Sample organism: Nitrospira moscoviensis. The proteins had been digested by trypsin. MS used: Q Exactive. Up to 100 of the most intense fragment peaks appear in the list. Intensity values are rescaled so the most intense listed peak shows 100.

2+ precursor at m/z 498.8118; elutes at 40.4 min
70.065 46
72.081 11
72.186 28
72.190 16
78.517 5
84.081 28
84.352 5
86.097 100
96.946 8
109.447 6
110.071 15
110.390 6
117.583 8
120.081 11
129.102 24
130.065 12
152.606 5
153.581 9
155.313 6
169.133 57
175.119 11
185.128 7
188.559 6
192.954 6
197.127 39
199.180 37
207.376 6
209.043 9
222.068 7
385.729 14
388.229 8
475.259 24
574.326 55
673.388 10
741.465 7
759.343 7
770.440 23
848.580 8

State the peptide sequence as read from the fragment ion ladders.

The neutral mass of the precursor (m/z 498.8118, 2+) is 995.609 Da.

y series (read from the C-terminus; start 19.018, water plus a proton):
y1 175.119: +156.101 = R
y ion 388.229: +213.110 = a mass that would fit G + R, or N + V
y ion 475.259: +87.030 = S
y ion 574.326: +99.067 = V
y ion 673.388: +99.062 = V
y ion 770.440: +97.052 = P
Gap between the last y ion and the whole peptide (MH+): 226.18 = maybe L/I + L/I

That gives {226.18}PVVS{213.110}R; these steps do not settle the rest.

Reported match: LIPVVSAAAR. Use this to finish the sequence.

Gap 226.18 -> LI (226.168)
Gap 213.110 -> AAA (213.111)
Whole peptide: calculated 995.613 Da, measured 995.609.

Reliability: 0.99
Peaks accounted for: 175.119 (y1) | 388.229 (y4) | 475.259 (y5) | 574.326 (y6) | 673.388 (y7) | 770.440 (y8) | 385.729 (y8 2+) | 199.180 (a2) | 169.133 (int. PV-CO) | 197.127 (int. PV) | 70.065 (imm P) | 72.081 (imm V) | 86.097 (imm L/I)